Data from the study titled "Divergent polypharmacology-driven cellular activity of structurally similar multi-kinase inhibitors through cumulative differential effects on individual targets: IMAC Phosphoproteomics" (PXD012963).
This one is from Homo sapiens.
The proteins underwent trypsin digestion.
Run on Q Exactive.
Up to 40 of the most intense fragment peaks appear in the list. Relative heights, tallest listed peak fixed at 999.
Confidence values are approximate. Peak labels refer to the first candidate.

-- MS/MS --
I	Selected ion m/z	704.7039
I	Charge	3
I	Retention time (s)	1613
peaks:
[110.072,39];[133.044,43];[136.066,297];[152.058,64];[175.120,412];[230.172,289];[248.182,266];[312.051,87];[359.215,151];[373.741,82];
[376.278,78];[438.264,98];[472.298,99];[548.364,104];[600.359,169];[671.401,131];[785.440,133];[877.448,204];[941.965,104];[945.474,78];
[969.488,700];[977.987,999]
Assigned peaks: 133.044 = Imm-C(cam), 175.120 = y(1), 230.172 = whole tag, 359.215 = b(1), 373.741 = y(4)^2, 438.264 = y(5)^2, 472.298 = b(2), 600.359 = b(3), 671.401 = b(4), 785.440 = b(5), 877.448 = y(12)^2, 945.474 = b(6), 969.488 = b(12)^2
Candidate sequences:
* [TMT6plex]-ELQANC[Carbamidomethyl]YEEVK[TMT6plex]DR (0.99)
Modified residues: a TMT 6/10/11-plex tag on the N-terminus, carbamidomethylation on C6 and a TMT 6/10/11-plex tag on K11
Molecular formula: C84[13C]8H148N22[15N]2O30S
Monoisotopic mass: 2111.0723 Da
Explained intensity: 56%
Cleavages seen: 9 of 12
Source protein: Cofilin-1 (CFL1, P23528)
Order taken from the database: Y7-E8, V10-D12